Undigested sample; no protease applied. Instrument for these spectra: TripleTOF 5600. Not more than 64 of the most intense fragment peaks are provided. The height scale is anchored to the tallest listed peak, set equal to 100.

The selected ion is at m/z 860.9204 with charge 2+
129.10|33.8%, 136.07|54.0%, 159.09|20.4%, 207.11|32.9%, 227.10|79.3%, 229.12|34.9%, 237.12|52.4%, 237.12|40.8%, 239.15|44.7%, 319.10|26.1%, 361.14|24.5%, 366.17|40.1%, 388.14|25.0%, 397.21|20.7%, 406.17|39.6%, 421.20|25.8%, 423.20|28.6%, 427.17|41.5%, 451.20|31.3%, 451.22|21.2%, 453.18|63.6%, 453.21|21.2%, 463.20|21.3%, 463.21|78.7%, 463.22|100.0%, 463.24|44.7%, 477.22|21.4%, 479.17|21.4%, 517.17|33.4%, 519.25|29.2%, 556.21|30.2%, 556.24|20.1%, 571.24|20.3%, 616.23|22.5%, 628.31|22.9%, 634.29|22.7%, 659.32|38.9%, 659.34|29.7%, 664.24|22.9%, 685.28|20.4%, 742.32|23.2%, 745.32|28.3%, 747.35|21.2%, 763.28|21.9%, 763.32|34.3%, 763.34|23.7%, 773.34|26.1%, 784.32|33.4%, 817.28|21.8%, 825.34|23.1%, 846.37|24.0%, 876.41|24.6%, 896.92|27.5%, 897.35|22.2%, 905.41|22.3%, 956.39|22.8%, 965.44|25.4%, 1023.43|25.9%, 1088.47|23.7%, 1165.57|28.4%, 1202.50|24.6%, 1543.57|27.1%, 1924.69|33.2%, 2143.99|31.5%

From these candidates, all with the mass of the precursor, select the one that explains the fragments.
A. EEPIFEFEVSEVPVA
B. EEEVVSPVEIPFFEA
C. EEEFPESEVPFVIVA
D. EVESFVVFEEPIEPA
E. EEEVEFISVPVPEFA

Best fit: E
Matched b and y ions: 1 for A, 2 for B, 1 for C, 1 for D and 8 for E.

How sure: confident
Labelled peaks: y2 (237.12), y3 (366.17), y4 (463.22), y6 (659.34), b3 (388.14), b5 (616.23), b6 (763.32), b7 (876.41), b6-H2O (745.32)